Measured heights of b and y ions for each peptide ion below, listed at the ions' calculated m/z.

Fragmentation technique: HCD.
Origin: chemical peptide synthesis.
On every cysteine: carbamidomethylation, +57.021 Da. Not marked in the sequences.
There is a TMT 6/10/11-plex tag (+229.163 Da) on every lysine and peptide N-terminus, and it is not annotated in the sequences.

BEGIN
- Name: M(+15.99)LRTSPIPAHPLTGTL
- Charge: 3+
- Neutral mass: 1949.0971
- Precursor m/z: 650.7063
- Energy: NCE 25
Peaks
233.15 | 4 <y2>
374.22 | 1 <b4^2+>
391.22 | 5 <y4>
417.74 | 1 <b5^2+>
522.81 | 13 <b7^2+>
571.33 | 1 <b8^2+>
601.36 | 83 <y6>
606.85 | 12 <b9^2+>
675.38 | 100 <b10^2+>
723.91 | 1 <b11^2+>
738.41 | 1 <y7>
780.45 | 16 <b12^2+>
830.97 | 1 <b13^2+>
859.48 | 3 <b14^2+>
906.50 | 7 <y9>
1044.61 | 1 <b7>
1212.70 | 3 <b9>
END

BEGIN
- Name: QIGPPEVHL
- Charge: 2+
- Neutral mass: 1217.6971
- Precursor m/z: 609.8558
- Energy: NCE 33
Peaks
269.16 | 100 <y2>
358.23 | 19 <b1>
368.23 | 19 <y3>
471.31 | 19 <b2>
497.27 | 1 <y4>
528.33 | 30 <b3>
544.31 | 52 <b8^2+>
594.32 | 3 <y5>
625.39 | 6 <b4>
691.38 | 5 <y6>
748.40 | 4 <y7>
851.48 | 64 <b6>
861.48 | 3 <y8>
950.55 | 82 <b7>
END

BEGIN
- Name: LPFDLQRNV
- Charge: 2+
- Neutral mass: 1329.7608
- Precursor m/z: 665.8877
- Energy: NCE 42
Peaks
232.13 | 4 <y2>
343.25 | 100 <b1>
388.23 | 8 <y3>
440.31 | 4 <b2>
516.29 | 7 <y4>
550.33 | 6 <b7^2+>
587.38 | 8 <b3>
607.35 | 1 <b8^2+>
629.37 | 70 <y5>
702.40 | 74 <b4>
744.40 | 9 <y6>
815.49 | 12 <b5>
891.47 | 8 <y7>
943.55 | 6 <b6>
988.52 | 55 <y8>
END

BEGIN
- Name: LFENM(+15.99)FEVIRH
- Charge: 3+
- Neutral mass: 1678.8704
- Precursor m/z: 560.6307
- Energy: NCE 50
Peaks
156.08 | 55 <y1>
312.18 | 11 <y2>
343.25 | 100 <b1>
425.26 | 11 <y3>
490.32 | 58 <b2>
524.33 | 13 <y4>
619.37 | 50 <b3>
653.37 | 8 <y5>
733.41 | 30 <b4>
800.44 | 3 <y6>
END